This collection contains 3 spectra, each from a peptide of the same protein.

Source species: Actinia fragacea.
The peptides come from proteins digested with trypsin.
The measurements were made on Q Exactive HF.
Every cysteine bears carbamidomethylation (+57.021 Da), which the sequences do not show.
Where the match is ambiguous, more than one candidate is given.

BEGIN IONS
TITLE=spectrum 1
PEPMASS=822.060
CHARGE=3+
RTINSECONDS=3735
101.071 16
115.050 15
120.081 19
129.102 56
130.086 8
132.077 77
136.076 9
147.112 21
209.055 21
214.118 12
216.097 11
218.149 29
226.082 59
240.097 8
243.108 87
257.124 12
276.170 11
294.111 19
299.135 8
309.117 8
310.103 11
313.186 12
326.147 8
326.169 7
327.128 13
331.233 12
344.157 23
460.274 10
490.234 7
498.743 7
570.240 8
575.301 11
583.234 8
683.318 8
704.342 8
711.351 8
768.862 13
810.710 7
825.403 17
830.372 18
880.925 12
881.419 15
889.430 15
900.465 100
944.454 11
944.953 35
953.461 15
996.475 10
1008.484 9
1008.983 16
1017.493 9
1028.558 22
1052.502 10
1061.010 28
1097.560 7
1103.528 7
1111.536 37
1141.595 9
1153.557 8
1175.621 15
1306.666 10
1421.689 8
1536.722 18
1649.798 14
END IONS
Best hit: NQTSQQQLDDMFKPVEDEIAK - near certain
Labelled peaks: 101.071 Imm-Q | 120.081 Imm-F | 129.102 y1-H2O | 130.086 y1-NH3 | 147.112 y1 | 216.097 internal-SQ | 218.149 y2 | 226.082 b2-NH3 | 243.108 b2 | 257.124 internal-QQ | 276.170 internal-FK | 326.147 b3-H2O | 326.169 internal-PVE | 327.128 b3-NH3 | 331.233 y3 | 344.157 b3 | 460.274 y4 | 570.240 internal-PVEDE | 575.301 y5 | 683.318 internal-PVEDEI | 704.342 y6 | 711.351 y12^2 | 768.862 y13^2 | 825.403 y14^2 | 889.430 y15^2 | 900.465 y8 | 944.454 y16-H2O^2 | 944.953 y16-NH3^2 | 953.461 y16^2 | 1008.484 y17-H2O^2 | 1008.983 y17-NH3^2 | 1017.493 y17^2 | 1028.558 y9 | 1052.502 y18-NH3^2 | 1061.010 y18^2 | 1111.536 y19^2 | 1175.621 y10 | 1306.666 y11 | 1421.689 y12 | 1536.722 y13 | 1649.798 y14

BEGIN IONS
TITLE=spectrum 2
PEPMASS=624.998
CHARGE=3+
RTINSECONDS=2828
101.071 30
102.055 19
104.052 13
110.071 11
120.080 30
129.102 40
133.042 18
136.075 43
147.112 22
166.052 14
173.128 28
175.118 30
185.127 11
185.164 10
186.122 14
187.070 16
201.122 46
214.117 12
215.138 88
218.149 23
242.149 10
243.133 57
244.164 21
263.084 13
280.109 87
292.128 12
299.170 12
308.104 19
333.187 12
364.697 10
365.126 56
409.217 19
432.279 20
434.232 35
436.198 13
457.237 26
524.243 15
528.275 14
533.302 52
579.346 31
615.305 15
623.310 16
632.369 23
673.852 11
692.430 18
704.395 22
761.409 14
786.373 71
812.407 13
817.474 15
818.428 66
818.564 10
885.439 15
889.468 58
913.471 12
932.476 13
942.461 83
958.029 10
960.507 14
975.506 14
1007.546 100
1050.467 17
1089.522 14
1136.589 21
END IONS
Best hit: VSQTGAALNAAAGEVVTASR - near certain
Labelled peaks: 101.071 Imm-Q | 102.055 Imm-E | 175.118 y1 | 333.187 y3 | 434.232 y4 | 533.302 y5 | 615.305 b7 | 632.369 y6 | 761.409 y7 | 818.428 y8 | 889.468 y9 | 913.471 b10 | 960.507 y10

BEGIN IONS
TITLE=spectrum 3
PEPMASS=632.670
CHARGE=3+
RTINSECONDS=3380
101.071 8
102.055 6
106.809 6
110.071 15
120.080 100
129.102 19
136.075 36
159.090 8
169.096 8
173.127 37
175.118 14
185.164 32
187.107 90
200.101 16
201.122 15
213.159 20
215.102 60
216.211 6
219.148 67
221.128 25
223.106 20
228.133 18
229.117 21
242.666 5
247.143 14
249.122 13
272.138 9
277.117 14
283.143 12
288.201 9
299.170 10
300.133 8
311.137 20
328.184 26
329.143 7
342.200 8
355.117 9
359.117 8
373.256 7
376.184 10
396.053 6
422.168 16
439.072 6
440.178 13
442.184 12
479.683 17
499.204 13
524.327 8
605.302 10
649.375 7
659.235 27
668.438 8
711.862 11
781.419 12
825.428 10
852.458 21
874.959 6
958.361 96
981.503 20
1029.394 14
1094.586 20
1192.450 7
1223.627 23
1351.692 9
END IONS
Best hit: FVGGIAQELEAQEHVLR - near certain
Labelled peaks: 101.071 Imm-Q | 102.055 Imm-E | 110.071 Imm-H | 120.080 Imm-F | 175.118 y1 | 219.148 a2 | 228.133 internal-GGI | 247.143 b2 | 288.201 y2 | 299.170 internal-GGIA | 329.143 internal-AQE | 524.327 y4 | 711.862 y12^2 | 781.419 y6 | 825.428 y15^2 | 852.458 y7 | 874.959 y16^2 | 981.503 y8 | 1094.586 y9 | 1223.627 y10 | 1351.692 y11

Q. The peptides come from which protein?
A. Talin-2-like (LOC116304195, A0A6P8IU60, Actinia tenebrosa).